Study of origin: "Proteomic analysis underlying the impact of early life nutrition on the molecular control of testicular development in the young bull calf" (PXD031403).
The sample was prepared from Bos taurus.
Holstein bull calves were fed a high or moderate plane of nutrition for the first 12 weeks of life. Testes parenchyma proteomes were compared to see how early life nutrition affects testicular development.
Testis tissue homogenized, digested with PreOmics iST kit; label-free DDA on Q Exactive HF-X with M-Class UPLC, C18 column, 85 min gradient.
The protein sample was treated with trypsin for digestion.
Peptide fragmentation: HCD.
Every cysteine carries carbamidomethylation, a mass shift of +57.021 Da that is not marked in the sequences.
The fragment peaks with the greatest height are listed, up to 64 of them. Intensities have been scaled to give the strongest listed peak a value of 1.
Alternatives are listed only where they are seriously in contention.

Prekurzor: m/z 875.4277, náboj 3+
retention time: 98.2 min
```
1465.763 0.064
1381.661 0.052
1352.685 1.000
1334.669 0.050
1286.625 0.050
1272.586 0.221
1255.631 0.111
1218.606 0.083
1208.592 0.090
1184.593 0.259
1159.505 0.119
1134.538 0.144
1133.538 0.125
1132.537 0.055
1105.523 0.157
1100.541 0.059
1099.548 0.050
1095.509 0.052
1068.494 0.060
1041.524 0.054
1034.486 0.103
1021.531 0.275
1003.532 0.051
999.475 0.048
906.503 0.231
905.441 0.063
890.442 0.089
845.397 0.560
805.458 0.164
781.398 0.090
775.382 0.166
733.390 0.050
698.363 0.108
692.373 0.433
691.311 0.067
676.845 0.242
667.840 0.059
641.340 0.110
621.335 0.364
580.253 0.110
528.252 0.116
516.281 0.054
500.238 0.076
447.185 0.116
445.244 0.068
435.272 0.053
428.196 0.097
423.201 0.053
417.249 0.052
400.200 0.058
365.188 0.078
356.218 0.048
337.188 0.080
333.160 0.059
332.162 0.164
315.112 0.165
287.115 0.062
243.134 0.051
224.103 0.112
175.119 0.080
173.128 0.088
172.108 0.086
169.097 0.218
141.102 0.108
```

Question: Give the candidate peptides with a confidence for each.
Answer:
#1 GHGIYLGM(+15.99)PGCLPAYDTLAGEFIR (confidence 99%)

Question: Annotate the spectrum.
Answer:
141.102 → PA-CO internal
169.097 → PA internal
175.119 → y1
315.112 → PGC internal
332.162 → PAY internal
365.188 → b4
423.201 → b8²⁺
428.196 → PGCL internal
435.272 → y3
445.244 → y8-NH3²⁺
447.185 → PAYD internal
500.238 → b10²⁺
528.252 → b5
580.253 → b11²⁺
621.335 → y5
641.340 → b6
667.840 → y12-H2O²⁺
676.845 → y12²⁺
692.373 → y6
698.363 → b7
733.390 → y13²⁺
781.398 → b8-CH4SO
805.458 → y7
845.397 → b8
890.442 → y16²⁺
906.503 → y8
999.475 → b10
1003.532 → y9-H2O
1021.531 → y9
1095.509 → b21²⁺
1159.505 → b11
1184.593 → y10
1208.592 → b12-CH4SO
1255.631 → y11
1272.586 → b12
1334.669 → y12-H2O
1352.685 → y12
1465.763 → y13

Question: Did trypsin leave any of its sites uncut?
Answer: No missed cleavages.

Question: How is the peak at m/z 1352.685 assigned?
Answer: Peak at m/z 1352.685, assigned y12: the last 12 residues (PAYDTLAGEFIR), charge 1+.

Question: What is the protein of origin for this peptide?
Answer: Endoplasmic reticulum resident protein 29 (ERP29, P81623), residues 144 to 167.

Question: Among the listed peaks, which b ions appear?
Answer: b4, b5, b6, b7, b8, b10, b11, b12 and b21.